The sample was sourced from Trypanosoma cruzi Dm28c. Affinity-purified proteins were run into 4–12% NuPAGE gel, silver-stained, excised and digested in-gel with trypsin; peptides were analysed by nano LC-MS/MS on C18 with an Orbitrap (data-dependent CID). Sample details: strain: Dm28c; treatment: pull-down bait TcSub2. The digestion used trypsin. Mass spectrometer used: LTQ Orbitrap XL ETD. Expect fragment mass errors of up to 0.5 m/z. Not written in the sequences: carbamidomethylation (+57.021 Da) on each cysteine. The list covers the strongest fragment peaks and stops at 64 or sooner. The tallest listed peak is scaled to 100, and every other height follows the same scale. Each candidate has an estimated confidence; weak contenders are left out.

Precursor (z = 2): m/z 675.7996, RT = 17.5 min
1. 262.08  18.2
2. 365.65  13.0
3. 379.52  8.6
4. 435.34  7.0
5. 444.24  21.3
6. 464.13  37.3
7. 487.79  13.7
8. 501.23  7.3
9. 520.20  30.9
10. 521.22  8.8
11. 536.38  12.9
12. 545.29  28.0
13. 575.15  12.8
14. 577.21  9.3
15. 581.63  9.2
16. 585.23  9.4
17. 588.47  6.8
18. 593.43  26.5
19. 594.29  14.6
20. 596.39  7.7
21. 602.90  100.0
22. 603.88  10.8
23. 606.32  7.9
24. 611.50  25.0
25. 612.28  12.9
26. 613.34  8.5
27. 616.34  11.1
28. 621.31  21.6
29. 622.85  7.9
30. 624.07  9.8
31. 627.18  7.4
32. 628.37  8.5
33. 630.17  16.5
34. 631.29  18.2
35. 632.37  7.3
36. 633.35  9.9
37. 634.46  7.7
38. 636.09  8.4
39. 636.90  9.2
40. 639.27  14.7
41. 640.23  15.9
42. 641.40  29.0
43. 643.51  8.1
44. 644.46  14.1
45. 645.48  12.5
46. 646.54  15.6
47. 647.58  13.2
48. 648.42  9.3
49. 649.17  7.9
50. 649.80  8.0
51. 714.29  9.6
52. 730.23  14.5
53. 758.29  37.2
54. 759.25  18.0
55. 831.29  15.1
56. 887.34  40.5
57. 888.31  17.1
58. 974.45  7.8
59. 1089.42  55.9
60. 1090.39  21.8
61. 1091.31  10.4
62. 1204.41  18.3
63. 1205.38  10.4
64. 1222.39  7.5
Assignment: ARYETHESDDK 0.99
Explained intensity: 53%; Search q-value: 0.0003; Source protein: RNA helicase (TCDM_07268, V5BEY7); Position in protein: 24-34; Organism: Trypanosoma cruzi; Measured neutral mass: 1349.585 Da
Explained peaks:
1. 262.08  18.2 <y2>
2. 365.65  13.0 <y6(2+)>
3. 379.52  8.6 <none>
4. 435.34  7.0 <none>
5. 444.24  21.3 <none>
6. 464.13  37.3 <y4>
7. 487.79  13.7 <b8(2+)>
8. 501.23  7.3 <none>
9. 520.20  30.9 <b4>
10. 521.22  8.8 <b4 isotope>
11. 536.38  12.9 <none>
12. 545.29  28.0 <b9(2+)>
13. 575.15  12.8 <y5-H2O>
14. 577.21  9.3 <none>
15. 581.63  9.2 <none>
16. 585.23  9.4 <none>
17. 588.47  6.8 <none>
18. 593.43  26.5 <none>
19. 594.29  14.6 <none>
20. 596.39  7.7 <none>
21. 602.90  100.0 <b10(2+)>
22. 603.88  10.8 <none>
23. 606.32  7.9 <none>
24. 611.50  25.0 <none>
25. 612.28  12.9 <none>
26. 613.34  8.5 <none>
27. 616.34  11.1 <none>
28. 621.31  21.6 <b5>
29. 622.85  7.9 <none>
30. 624.07  9.8 <none>
31. 627.18  7.4 <none>
32. 628.37  8.5 <none>
33. 630.17  16.5 <none>
34. 631.29  18.2 <none>
35. 632.37  7.3 <none>
36. 633.35  9.9 <none>
37. 634.46  7.7 <none>
38. 636.09  8.4 <none>
39. 636.90  9.2 <none>
40. 639.27  14.7 <none>
41. 640.23  15.9 <y10(2+)>
42. 641.40  29.0 <none>
43. 643.51  8.1 <none>
44. 644.46  14.1 <none>
45. 645.48  12.5 <none>
46. 646.54  15.6 <none>
47. 647.58  13.2 <none>
48. 648.42  9.3 <none>
49. 649.17  7.9 <none>
50. 649.80  8.0 <none>
51. 714.29  9.6 <none>
52. 730.23  14.5 <y6>
53. 758.29  37.2 <b6>
54. 759.25  18.0 <b6 isotope>
55. 831.29  15.1 <y7>
56. 887.34  40.5 <b7>
57. 888.31  17.1 <b7 isotope>
58. 974.45  7.8 <b8>
59. 1089.42  55.9 <b9>
60. 1090.39  21.8 <b9 isotope>
61. 1091.31  10.4 <none>
62. 1204.41  18.3 <b10>
63. 1205.38  10.4 <b10 isotope>
64. 1222.39  7.5 <none>